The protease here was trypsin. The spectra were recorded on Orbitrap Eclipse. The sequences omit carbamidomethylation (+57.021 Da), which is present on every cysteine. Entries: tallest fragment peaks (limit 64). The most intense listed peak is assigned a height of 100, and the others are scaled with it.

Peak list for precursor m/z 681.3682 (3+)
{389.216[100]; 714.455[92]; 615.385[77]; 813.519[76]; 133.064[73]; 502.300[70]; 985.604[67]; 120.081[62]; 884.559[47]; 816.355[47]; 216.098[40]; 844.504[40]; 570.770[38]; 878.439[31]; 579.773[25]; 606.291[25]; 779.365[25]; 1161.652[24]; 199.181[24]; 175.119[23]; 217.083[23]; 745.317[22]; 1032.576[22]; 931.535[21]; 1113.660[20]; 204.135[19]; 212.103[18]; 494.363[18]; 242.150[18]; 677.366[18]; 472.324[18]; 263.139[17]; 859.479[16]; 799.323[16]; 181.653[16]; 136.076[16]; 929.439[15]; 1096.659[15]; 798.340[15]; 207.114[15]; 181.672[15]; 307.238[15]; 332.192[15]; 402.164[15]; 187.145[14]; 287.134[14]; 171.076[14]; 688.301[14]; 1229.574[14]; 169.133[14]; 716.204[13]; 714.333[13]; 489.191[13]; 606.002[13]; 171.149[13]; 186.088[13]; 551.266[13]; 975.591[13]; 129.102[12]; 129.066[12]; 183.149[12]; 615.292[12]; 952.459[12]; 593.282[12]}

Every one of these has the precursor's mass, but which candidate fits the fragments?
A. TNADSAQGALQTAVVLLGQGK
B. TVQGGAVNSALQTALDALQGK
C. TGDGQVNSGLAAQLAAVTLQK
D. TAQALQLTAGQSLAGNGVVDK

TNADSAQGALQTAVVLLGQGK, labeled A. The matched b and y ions number 19 for A, 2 for B, 3 for C and 0 for D.

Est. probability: 99%
Ion assignments:
mz,ion
389.216,y4
714.455,y7
615.385,y6
813.519,y8
502.300,y5
985.604,y10
884.559,y9
816.355,b9
216.098,b2
745.317,b8
1113.660,y11
204.135,y2
242.150,int. LQ
799.323,b9-NH3
929.439,b10
798.340,b9-H2O
332.192,y3
402.164,b4
287.134,b3
688.301,b7
1229.574,b13
489.191,b5
186.088,int. NA
129.102,y1-H2O
129.066,int. GA